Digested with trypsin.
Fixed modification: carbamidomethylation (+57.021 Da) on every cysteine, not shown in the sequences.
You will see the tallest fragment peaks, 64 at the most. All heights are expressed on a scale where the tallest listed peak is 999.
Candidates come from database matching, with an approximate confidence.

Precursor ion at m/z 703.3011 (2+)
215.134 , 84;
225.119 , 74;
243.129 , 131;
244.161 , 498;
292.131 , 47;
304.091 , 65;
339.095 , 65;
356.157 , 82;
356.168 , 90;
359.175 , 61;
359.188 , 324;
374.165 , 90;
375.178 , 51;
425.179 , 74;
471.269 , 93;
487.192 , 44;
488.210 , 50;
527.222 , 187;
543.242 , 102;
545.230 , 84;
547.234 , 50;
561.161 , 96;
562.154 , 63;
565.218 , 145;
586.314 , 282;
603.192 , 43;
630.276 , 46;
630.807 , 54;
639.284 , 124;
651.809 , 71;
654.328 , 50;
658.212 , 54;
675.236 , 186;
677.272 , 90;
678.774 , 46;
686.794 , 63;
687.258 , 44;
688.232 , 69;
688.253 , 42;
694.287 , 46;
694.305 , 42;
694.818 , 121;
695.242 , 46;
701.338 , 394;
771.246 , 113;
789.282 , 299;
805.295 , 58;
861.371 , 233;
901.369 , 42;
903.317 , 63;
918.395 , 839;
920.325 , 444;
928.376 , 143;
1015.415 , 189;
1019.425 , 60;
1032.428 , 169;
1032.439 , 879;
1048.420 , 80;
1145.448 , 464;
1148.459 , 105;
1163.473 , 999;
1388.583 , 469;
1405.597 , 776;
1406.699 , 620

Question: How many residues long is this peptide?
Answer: Residue count: 12.

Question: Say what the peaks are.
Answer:
244.161 y2
359.188 y3
586.314 y5
701.338 y6
861.371 y7
918.395 y8
1032.439 y9
1163.473 y10
243.129 b2
374.165 b3
488.210 b4
545.230 b5
901.369 y8-17
1015.415 y9-17
1145.448 y10-18
630.276 y11-17^2
225.119 b2-18
356.168 b3-18
527.222 b5-18
687.258 b6-18
688.232 b6-17
215.134 a2
694.305 prec-18^2
1405.597 prec

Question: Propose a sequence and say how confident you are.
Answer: ELMNGCDNLDPK
Certainty: very strong, 99%

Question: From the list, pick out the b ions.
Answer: b2, b3, b4 and b5.